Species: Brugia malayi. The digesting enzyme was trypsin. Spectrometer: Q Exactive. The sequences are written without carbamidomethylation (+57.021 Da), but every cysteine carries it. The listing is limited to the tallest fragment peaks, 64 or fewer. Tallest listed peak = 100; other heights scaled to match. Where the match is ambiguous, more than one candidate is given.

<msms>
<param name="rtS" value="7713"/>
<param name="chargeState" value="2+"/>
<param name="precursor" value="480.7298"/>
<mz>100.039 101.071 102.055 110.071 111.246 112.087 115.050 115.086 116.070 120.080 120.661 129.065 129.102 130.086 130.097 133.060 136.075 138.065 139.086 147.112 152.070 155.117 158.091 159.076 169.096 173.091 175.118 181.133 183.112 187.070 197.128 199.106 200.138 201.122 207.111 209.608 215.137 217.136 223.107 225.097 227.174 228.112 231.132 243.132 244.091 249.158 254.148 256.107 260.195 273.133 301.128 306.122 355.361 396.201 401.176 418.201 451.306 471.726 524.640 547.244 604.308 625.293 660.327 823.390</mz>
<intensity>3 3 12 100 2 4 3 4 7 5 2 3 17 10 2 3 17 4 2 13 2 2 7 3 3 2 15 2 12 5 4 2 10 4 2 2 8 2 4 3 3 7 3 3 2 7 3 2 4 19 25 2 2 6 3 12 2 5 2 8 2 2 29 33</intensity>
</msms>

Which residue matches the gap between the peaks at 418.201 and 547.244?
Gap: 129.043 | Match: glutamate (E) | Residue mass: 129.043

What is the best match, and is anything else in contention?
HYLEGGER, 99%

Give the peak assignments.
175.118 = y1 | 418.201 = y4 | 547.244 = y5 | 660.327 = y6 | 823.390 = y7 | 301.128 = b2 | 158.091 = y1-NH3 | 401.176 = y4-NH3 | 396.201 = b3-H2O | 273.133 = a2 | 471.726 = parent-H2O++ | 115.050 = int. GG | 159.076 = int. EG-CO | 187.070 = int. EG | 215.137 = int. LE-CO | 243.132 = int. LE | 244.091 = int. EGG | 102.055 = Imm-E | 110.071 = Imm-H | 112.087 = Imm-R-NH3 | 136.075 = Imm-Y